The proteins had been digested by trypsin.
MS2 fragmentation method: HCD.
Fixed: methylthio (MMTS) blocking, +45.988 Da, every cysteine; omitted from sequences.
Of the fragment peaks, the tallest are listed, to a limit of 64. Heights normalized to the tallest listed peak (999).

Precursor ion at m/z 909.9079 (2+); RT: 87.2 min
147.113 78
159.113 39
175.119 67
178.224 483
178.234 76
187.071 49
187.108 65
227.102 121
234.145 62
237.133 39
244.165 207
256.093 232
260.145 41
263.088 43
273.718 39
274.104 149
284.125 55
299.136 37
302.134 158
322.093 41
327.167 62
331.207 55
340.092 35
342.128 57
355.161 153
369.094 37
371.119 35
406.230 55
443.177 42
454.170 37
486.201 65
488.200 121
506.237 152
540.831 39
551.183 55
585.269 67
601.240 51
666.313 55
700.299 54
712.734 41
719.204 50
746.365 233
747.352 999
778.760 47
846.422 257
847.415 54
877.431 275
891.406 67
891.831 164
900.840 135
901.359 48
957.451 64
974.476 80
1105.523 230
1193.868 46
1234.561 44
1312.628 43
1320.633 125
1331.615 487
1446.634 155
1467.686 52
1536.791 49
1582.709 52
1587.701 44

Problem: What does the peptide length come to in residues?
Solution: 17 amino acid residues.

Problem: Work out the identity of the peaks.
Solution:
147.113	y(1)
159.113	int SV-CO
187.071	b(2)
187.108	int SV
227.102	int PE
234.145	y(2)
256.093	b(3)-H2O
274.104	b(3)
284.125	int DSV-H2O
302.134	int DSV
342.128	int DPE
355.161	b(4)-H2O
406.230	y(4)
443.177	int PEN[Deamidated]T
486.201	int PEMQ
488.200	b(5)
585.269	int PEMQV
666.313	y(12)^2
747.352	y(7)
846.422	y(8)
957.451	y(9)-NH3
974.476	y(9)
1105.523	y(10)
1234.561	y(11)
1331.615	y(12)
1446.634	y(13)

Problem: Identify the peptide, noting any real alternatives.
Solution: {"ADSVDPEMQVPEN[Deamidated]TASK": 0.95}

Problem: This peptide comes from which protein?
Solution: Nuclear receptor corepressor 1 (Ncor1, Q60974), residues 834 to 850.

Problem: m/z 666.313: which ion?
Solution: mz=666.313; ion=y(12)^2; description=the last 12 residues (PEMQVPENTASK), charge 2+

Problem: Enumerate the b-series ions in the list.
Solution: b2, b3 and b5.

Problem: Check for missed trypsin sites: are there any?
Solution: None present.